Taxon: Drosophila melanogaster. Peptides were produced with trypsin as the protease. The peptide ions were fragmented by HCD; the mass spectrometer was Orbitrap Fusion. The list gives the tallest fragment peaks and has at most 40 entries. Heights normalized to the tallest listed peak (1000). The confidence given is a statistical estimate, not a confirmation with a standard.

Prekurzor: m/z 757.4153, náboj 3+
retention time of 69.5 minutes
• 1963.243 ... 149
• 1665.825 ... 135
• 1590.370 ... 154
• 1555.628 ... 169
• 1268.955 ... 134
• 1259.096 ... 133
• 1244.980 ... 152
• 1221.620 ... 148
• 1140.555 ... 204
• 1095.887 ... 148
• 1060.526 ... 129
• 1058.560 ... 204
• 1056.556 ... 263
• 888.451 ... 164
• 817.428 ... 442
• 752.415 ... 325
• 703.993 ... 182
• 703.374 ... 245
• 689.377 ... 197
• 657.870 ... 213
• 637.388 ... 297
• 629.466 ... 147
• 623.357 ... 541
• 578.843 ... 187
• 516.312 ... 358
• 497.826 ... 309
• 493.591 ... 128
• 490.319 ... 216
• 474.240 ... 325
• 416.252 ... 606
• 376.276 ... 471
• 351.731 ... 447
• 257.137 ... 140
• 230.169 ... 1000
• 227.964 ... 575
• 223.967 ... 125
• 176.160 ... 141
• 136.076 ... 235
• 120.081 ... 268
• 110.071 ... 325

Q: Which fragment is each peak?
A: imm. F at 120.081, whole tag at 230.169, b2++ at 351.731, y1 at 376.276, b3++ at 416.252, y2 at 490.319, b5++ at 516.312, b7++ at 623.357, y3 at 637.388, b8++ at 703.374, y4 at 752.415, b10++ at 817.428, y7 at 1140.555, y8-H2O at 1221.620

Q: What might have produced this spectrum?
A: [TMT6plex]-K[TMT6plex]DEISVDC[Carbamidomethyl]LDFNK[TMT6plex], 99%

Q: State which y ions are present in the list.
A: y1, y2, y3, y4 and y7.

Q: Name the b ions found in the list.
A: b2, b3, b5, b7, b8 and b10.

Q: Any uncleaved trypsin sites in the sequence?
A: Missed cleavage count: 1; located after K1.

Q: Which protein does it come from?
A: Protein phosphatase PP2A 55 kDa regulatory subunit (tws, P36872), residues 458 to 470 (other genes whose proteins hold it: 1).